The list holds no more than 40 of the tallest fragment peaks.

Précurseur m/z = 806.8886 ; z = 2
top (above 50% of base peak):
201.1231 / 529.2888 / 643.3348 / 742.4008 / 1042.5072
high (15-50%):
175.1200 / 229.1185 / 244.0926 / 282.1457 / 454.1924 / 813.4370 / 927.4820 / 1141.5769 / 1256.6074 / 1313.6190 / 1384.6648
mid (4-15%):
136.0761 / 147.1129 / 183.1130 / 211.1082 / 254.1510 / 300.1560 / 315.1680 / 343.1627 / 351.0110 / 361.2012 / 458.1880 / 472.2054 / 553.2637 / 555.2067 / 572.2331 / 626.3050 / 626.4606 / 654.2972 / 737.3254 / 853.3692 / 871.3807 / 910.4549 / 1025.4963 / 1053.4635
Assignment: EVAGDVDNAVNPAWR
Certainty: confident
Backbone bonds with an ion: 12 of 14 | Order taken from the database: E1-V2, P12-A13
Fragment matches:
175.1200: y1
201.1231: a2
211.1082: b2-H2O
229.1185: b2
244.0926: internal-AGD
282.1457: b3-H2O
300.1560: b3
343.1627: internal-VAGD
361.2012: y2
454.1924: b5-H2O
472.2054: b5
529.2888: y4
553.2637: b6-H2O
626.3050: y5-NH3
643.3348: y5
742.4008: y6
813.4370: y7
853.3692: b9-H2O
871.3807: b9
910.4549: y8-NH3
927.4820: y8
1042.5072: y9
1141.5769: y10
1256.6074: y11
1313.6190: y12
1384.6648: y13

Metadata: The study's record names Lathyrus oleraceus and Aspergillus oryzae RIB40. Sample details: material: aqueous extract of colonized pea; time: 7 days; medium: whole yellow pea (solid-state fermentation). Enzyme used for proteolysis: trypsin. Spectra from Orbitrap Exploris 480.